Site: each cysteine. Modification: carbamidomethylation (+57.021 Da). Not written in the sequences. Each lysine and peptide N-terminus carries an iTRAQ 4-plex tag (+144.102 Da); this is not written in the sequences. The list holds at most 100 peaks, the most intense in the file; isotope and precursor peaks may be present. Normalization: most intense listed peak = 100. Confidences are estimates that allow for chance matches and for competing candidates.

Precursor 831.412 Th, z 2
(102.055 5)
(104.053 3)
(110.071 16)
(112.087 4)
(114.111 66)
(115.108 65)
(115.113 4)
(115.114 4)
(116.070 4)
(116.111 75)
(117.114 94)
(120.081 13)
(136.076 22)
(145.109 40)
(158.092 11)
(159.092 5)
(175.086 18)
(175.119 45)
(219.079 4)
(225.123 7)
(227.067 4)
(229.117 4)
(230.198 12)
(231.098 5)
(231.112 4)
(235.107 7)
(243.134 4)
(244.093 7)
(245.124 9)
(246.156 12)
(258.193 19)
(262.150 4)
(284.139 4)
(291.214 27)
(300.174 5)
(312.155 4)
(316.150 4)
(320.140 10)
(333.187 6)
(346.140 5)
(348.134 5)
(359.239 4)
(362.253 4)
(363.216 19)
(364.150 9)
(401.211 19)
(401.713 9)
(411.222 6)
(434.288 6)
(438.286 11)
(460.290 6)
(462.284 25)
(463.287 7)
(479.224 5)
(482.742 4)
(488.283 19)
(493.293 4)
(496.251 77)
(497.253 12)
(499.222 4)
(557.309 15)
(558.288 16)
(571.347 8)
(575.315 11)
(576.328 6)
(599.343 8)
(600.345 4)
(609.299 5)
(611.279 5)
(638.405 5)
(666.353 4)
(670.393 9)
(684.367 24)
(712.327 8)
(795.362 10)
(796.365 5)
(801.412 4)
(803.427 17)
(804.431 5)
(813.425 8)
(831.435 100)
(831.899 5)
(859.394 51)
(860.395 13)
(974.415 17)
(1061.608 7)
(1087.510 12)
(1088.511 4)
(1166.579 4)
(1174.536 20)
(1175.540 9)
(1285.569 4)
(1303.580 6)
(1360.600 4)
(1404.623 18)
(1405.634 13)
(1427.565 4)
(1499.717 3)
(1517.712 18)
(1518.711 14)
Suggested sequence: LTESLDFTDYASR
Certainty: 99%
Competing matches: -
Modifications: only the fixed ones
Monoisotopic mass: 1660.8066 Da
Explained intensity: 63%
Bond coverage: 12 of 12
Protein: Serine/threonine-protein kinase mTOR (Mtor, Q9JLN9)
Position in protein: 1142-1154
Species: Mus musculus
Neutral mass: 1660.809 Da
Order not shown by the fragments: none
Assigned peaks: y1 175.119, y2 262.150, y3 333.187, y4 496.251, y5 611.279, y6 712.327, y7 859.394, y8 974.415, y9 1087.510, y10 1174.536, y11 1303.580, y12 1404.623, b1 258.193, b2 359.239, b3 488.283, b4 575.315, b6 803.427, b9 1166.579, y1-NH3 158.092, y2-NH3 245.124, y4-NH3 479.224, y11-H2O 1285.569, b4-H2O 557.309, b5-H2O 670.393, a1 230.198, a3 460.290, internal LD 229.117, internal TE 231.098, internal YA 235.107, internal SLD 316.150, internal DFT-H2O 346.140, internal DFT 364.150, immonium E 102.055, immonium R-NH3 112.087, immonium F 120.081, immonium Y 136.076, intact tag 145.109, reporter ion 114.111, reporter ion 115.108, reporter ion 115.113, reporter ion 115.114, reporter ion 116.111, reporter ion 117.114, y4 13C 497.253, b6 13C 804.431, y7 13C 860.395, y9 13C 1088.511, y10 13C 1175.540, y12 13C 1405.634

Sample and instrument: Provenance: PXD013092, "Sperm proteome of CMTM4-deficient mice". In terms of species, the sample is from Mus musculus. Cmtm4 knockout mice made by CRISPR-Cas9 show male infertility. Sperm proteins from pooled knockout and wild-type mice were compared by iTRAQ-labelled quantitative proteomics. Conditions of this sample: material: sperm; itraq mix: Cmtm4 knockout and wild type. Protease used: trypsin. The measurements were made on Q Exactive.